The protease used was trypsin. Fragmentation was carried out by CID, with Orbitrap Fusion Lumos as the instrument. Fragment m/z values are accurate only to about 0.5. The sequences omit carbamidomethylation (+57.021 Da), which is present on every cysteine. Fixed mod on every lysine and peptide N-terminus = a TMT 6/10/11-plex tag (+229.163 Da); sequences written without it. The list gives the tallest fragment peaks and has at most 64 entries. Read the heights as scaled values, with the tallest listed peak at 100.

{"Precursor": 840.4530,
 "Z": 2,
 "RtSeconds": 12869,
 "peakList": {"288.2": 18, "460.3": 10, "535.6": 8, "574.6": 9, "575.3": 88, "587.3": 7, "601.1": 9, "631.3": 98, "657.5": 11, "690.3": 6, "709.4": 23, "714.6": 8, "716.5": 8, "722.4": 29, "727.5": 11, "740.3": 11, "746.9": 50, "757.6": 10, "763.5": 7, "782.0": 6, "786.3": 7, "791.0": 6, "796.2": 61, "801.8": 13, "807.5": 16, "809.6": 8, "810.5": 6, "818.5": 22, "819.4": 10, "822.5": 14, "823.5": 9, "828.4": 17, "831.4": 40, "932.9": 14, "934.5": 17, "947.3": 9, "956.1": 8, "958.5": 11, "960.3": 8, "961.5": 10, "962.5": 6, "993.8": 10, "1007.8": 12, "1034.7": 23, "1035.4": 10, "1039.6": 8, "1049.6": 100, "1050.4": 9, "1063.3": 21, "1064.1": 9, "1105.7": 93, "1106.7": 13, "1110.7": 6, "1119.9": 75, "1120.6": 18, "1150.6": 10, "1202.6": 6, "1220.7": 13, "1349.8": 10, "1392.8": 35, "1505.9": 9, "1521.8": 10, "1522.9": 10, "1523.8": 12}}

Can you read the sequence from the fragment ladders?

At charge 2+, a precursor m/z of 840.4530 gives a neutral mass of 1678.891 Da.

The y series is read from the C-terminus and starts from water plus a proton (19.018):
y2 288.2: +269.2 = a mass that would fit L/I + R
y ion 631.3: +343.1 = an unresolved gap
y ion 958.5: +327.2 = an unresolved gap
y ion 1105.7: +147.2 = F
y ion 1220.7: +115.0 = D
y ion 1349.8: +129.1 = E
From the end of the y ladder to the whole peptide (MH+): 330.1 = T with the terminal +229.16

From a start of one proton (1.007), the b ions read from the N-terminal end:
b2 460.3: +459.3 = a mass that would fit D + D, or E + T, or M + V, after taking off the terminal +229.16
b3 575.3: +115.0 = D
b4 722.4: +147.1 = F
b6 934.5: +212.1 = a mass that would fit D + P, or L/I + V
b7 1049.6: +115.1 = D
b8 1150.6: +101.0 = T
b10 1392.8: +242.2 = a mass that would fit E + L/I, or N + Q
b11 1505.9: +113.1 = L/I
(MH+ - H2O) less the final b ion: 156.0 = R

Combined: TEDF{212.1}DT{242.2}LR. These steps give only the mass of each gap. Mass does not tell L from I, so L stands for either.

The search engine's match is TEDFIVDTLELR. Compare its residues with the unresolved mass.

212.1: IV, 212.152 by calculation
242.2: LE, 242.127 by calculation
Calculated mass 1678.898 Da; observed 1678.891 Da.

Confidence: near certain
Assigned peaks:
288.2: y2
631.3: y5
958.5: y8
1105.7: y9
1220.7: y10
1349.8: y11
460.3: b2
575.3: b3
722.4: b4
934.5: b6
1049.6: b7
1150.6: b8
1392.8: b10
1505.9: b11
1202.6: y10-H2O
807.5: a5
831.4: prec-H2O 2+
1050.4: b7 13C
1106.7: y9 13C